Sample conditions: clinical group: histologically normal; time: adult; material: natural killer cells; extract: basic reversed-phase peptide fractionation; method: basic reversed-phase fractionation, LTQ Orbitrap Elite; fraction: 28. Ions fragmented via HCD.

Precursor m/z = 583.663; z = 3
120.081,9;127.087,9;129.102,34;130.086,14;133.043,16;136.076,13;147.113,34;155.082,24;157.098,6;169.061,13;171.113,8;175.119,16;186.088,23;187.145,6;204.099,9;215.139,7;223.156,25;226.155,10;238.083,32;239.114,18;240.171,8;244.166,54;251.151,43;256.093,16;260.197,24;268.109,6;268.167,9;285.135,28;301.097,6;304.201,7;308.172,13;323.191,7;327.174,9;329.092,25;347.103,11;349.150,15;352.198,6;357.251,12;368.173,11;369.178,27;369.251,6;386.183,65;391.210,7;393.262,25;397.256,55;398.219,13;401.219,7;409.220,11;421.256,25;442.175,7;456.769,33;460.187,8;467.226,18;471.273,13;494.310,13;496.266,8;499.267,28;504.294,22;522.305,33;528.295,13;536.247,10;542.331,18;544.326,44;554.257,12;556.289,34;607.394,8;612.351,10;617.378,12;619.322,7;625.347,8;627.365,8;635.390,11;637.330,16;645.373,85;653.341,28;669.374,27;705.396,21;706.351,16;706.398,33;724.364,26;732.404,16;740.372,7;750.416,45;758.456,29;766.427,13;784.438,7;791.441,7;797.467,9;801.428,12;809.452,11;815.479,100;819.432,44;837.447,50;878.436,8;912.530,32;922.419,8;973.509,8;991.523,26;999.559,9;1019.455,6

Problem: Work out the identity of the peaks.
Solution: y1+ 147.113 | y2+ 260.197 | y3+ 397.256 | y4+ 544.326 | y5+ 645.373 | y5++ 323.191 | y6+ 758.456 | y7+ 815.479 | y8+ 912.530 | y8++ 456.769 | y9+ 999.559 | b2+ 171.113 | b4+ 421.256 | b5+ 522.305 | b6+ 635.390 | b7+ 750.416 | b8+ 837.447 | b10+ 991.523 | b10++ 496.266 | y1-H2O+ 129.102 | y1-NH3+ 130.086 | y5-H2O+ 627.365 | y7-H2O+ 797.467 | b5-H2O+ 504.294 | b6-H2O+ 617.378 | b7-H2O+ 732.404 | b8-H2O+ 819.432 | b10-H2O+ 973.509 | a4+ 393.262 | a5+ 494.310 | a6+ 607.394 | a8+ 809.452 | int. PG-CO 127.087 | int. PG 155.082 | int. TL-CO 187.145 | int. TL 215.139 | int. LH-CO 223.156 | int. HT 239.114 | int. LH 251.151 | int. PGL 268.167 | int. FH 285.135 | int. GLH 308.172 | int. LHT 352.198 | int. TFH-H2O 368.173 | int. TFH 386.183 | int. FHI 398.219 | int. GLHT 409.220 | int. HTLD 467.226 | int. LTFH 499.267 | int. PGLTFH 653.341 | F immonium 120.081

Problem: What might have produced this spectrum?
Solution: LGLHTLDSPGLTFHIK
Estimated confidence: 0.99
Next best: none in contention

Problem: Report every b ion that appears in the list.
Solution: b2, b4, b5, b6, b7, b8 and b10.

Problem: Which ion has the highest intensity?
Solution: What appears at m/z 815.479 is y7+, namely the last 7 residues (GLTFHIK), charge 1+.